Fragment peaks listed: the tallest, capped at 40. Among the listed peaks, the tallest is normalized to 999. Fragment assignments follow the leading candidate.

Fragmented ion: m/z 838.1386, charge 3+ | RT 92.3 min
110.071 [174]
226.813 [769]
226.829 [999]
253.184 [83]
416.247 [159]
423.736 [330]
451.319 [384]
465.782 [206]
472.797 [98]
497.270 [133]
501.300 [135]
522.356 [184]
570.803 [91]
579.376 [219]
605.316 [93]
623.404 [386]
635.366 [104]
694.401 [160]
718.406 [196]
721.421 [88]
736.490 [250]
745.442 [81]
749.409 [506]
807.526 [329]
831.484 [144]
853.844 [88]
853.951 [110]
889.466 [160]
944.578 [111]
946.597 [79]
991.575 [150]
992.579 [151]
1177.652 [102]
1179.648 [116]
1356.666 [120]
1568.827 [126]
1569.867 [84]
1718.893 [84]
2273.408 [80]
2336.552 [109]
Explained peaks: 749.409 [b5]; 623.404 [y3]; 451.319 [y1]; 807.526 [y5]; 736.490 [y4]; 522.356 [y2]; 110.071 [immonium H]; 1568.827 [b12]; 1356.666 [b10]; 944.578 [y6]; 635.366 [b4]; 472.797 [y6 2+]
Proposed peptide: (tmtpro)-TTAGNPFFSEVLHAITAK(tmtpro) (confidence 99%)
Modifications: a TMTpro tag on the N-terminus and a TMTpro tag on K18
Formula: C103[13C]14H184N24[15N]4O32
Calculated monoisotopic mass: 2511.3983 Da
Mass error: -1.7 ppm
Intensity explained: 35%
Cleavages seen: 9 of 17
Neutral mass: 2511.394 Da
Order not fixed by the main ion series: T1-G4, P6-E10, V11-L12

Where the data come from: Protein digestion was performed with trypsin. The instrument in this experiment was Orbitrap Fusion Lumos.